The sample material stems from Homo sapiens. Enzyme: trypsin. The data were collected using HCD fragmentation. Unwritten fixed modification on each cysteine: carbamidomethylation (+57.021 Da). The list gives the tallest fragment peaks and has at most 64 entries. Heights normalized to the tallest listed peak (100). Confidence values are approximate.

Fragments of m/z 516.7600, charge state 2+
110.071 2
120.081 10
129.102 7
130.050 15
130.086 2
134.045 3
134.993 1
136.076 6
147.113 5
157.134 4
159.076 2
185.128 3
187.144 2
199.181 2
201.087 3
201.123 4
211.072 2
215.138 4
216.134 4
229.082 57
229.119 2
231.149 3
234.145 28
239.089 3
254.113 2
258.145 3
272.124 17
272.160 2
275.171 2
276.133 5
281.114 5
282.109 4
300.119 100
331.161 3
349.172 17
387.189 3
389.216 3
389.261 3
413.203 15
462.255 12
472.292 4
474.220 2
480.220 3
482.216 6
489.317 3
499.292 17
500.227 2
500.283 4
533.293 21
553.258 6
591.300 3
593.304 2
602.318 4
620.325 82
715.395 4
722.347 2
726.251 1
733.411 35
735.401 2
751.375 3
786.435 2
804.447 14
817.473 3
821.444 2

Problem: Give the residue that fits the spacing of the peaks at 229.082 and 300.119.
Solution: The match is alanine (A): gap 71.037, residue mass 71.037.

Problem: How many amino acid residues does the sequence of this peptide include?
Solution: It has 10 residues.

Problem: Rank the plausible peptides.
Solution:
1. (+42.01)-GEALSALDSK | highly likely, 90%

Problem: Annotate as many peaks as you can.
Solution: 147.11 = y1 | 234.15 = y2 | 349.17 = y3 | 462.26 = y4 | 533.29 = y5 | 620.33 = y6 | 733.41 = y7 | 804.45 = y8 | 229.08 = b2 | 300.12 = b3 | 413.20 = b4 | 129.10 = y1-H2O | 130.09 = y1-NH3 | 216.13 = y2-H2O | 331.16 = y3-H2O | 258.15 = y5-H2O(2+) | 602.32 = y6-H2O | 715.40 = y7-H2O | 786.44 = y8-H2O | 211.07 = b2-H2O | 282.11 = b3-H2O | 553.26 = b6-H2O | 201.09 = a2 | 272.12 = a3 | 157.13 = int. AL-CO | 159.08 = int. SA | 185.13 = int. AL | 201.12 = int. LS | 229.12 = int. LD | 272.16 = int. ALS | 387.19 = int. SALD

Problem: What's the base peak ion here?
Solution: Peak at m/z 300.119, assigned b3: the first 3 residues (GEA), charge 1+.

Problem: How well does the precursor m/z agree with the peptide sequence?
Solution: Error -7.8 ppm vs. calculated m/z 516.7640.